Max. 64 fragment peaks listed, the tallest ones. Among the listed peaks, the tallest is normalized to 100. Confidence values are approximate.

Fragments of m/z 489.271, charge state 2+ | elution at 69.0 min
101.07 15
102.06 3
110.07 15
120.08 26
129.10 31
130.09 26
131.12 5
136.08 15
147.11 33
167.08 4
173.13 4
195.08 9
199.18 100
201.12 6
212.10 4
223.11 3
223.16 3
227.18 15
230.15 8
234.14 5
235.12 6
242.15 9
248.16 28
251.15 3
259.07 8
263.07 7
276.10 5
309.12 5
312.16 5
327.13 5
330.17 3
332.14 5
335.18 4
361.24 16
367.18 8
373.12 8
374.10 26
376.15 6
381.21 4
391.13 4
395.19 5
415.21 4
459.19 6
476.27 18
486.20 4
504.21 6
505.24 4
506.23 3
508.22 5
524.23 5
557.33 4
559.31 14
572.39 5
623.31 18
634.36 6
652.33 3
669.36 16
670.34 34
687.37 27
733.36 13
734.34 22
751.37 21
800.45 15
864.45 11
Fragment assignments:
101.07,imm Q
129.10,y1-H2O
130.09,y1-NH3
147.11,y1
199.18,a2
227.18,b2
230.15,y2-H2O
242.15,int LQ
248.16,y2
263.07,int M(ox)D
276.10,int QM(ox)
312.16,y5 2+
330.17,int DLT
361.24,y3
367.18,y6-H2O 2+
376.15,int M(ox)DL
391.13,int QM(ox)D
476.27,y4
504.21,int LQM(ox)D
559.31,y5-CH4SO
623.31,y5
687.37,y6-CH4SO
733.36,y6-H2O
734.34,y6-NH3
751.37,y6
800.45,y7-CH4SO
864.45,y7
ID: LLQM(ox)DLTK (0.99)
Modifications: oxidation on M4
Explained intensity: 63%
Source protein: 11-beta-hydroxysteroid dehydrogenase type 2 (Hsd11b2, P51661)
Taxon: Mus musculus

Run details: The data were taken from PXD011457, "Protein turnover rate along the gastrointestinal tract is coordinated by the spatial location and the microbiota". Organism(s): Mus musculus. Experimental condition: fraction: SAX fraction pH 11. Cleavage enzyme: trypsin. MS2 fragmentation method: HCD.